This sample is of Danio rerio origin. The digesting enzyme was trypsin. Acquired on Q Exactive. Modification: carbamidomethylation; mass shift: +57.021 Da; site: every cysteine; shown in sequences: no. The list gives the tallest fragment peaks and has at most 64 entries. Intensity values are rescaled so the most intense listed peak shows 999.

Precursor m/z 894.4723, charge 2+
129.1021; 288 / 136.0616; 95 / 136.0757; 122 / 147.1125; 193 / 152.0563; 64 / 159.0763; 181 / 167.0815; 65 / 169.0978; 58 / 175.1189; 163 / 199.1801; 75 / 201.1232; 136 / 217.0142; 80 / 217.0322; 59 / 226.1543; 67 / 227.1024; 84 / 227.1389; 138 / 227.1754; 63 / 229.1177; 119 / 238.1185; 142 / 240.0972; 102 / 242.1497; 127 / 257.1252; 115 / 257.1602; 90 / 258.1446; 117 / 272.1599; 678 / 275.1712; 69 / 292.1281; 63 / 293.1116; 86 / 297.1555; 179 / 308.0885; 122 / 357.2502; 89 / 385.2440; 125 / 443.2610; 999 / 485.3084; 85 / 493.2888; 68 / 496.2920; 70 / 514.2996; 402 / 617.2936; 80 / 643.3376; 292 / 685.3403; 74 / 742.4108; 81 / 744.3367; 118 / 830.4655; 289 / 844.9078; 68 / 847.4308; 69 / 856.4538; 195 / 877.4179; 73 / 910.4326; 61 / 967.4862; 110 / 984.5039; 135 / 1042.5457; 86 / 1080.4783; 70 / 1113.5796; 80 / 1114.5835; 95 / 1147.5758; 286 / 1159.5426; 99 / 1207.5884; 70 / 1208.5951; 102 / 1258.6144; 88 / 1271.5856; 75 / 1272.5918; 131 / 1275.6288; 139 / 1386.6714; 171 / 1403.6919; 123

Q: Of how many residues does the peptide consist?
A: 16 residues.

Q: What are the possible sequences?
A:
- SALIQQYQNVEAPAQK (0.99)

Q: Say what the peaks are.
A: 147.1125 [y1 +K], 275.1712 [y2 +Q], 443.2610 [y4 +PA], 514.2996 [y5 +A], 643.3376 [y6 +E], 742.4108 [y7 +V], 856.4538 [y8 +N], 984.5039 [y9 +Q], 1147.5758 [y10 +Y], 1275.6288 [y11 +Q], 1403.6919 [y12 +Q], 159.0763 [b2 +SA], 272.1599 [b3 +L], 385.2440 [b4 +I], 129.1021 [y1-H2O], 257.1602 [y2-H2O], 258.1446 [y2-NH3], 967.4862 [y9-NH3], 1258.6144 [y11-NH3], 1386.6714 [y12-NH3], 357.2502 [a4], 169.0978 [internal-AP], 199.1801 [internal-LI-CO], 201.1232 [internal-VE-CO], 227.1754 [internal-LI], 229.1177 [internal-VE], 242.1497 [internal-IQ], 257.1252 [internal-QQ], 292.1281 [internal-QY], 297.1555 [internal-PAQ], 136.0757 [immonium Y]

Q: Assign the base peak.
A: Peak at m/z 443.2610, assigned y4: the last 4 residues (PAQK), charge 1+.